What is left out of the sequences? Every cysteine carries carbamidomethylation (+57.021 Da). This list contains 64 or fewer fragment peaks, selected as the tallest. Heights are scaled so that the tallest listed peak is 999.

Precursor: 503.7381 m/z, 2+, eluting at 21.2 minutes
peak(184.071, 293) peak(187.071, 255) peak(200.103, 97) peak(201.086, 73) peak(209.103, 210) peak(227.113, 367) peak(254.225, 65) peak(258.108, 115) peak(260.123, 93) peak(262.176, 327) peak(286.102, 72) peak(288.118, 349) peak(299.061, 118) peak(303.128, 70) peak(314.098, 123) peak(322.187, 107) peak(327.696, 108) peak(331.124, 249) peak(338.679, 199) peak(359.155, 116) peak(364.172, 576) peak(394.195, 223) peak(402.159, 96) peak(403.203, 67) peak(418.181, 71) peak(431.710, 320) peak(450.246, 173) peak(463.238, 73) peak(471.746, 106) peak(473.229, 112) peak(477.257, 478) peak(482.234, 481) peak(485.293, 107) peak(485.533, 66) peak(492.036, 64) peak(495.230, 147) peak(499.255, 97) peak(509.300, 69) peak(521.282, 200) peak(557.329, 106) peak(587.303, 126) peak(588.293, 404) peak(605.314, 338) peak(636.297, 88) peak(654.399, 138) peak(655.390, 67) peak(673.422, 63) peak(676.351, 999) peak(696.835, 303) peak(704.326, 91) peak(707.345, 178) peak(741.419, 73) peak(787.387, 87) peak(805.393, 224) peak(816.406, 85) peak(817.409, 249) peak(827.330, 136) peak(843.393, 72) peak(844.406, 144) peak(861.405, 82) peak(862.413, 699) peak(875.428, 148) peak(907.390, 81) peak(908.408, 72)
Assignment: (carb)-TGEAQIHAH (prob. 99%)
Modifications: carbamylation on the N-terminus
Molecular formula: C41H63N15O15
Calculated mass: 1005.4628 Da
Intensity explained: 57%
Cleavages seen: 7 of 8
From protein: GDP-fucose protein O-fucosyltransferase 1 (POFUT1, Q9H488)
Protein's organism: Homo sapiens
Measured neutral mass: 1005.462 Da
Matched peaks:
  227.113 y2
  364.172 y3
  477.257 y4
  605.314 y5
  676.351 y6
  338.679 y6^2
  805.393 y7
  403.203 y7^2
  862.413 y8
  431.710 y8^2
  331.124 b3
  402.159 b4
  209.103 y2-18
  588.293 y5-17
  787.387 y7-18
  394.195 y7-18^2
  844.406 y8-18
  184.071 b2-18
  303.128 a3
  187.071 int GE
  200.103 int AQ
  201.086 int EA
  258.108 int GEA
  322.187 int IHA
  450.246 int AQIH

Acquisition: The material is from Homo sapiens. Experimental condition: strain: BT-474; material: cultured breast cancer cells; extract: full proteome, hydrophilic strong anion exchange fractionation; fraction: 10. Peptides were fragmented with HCD.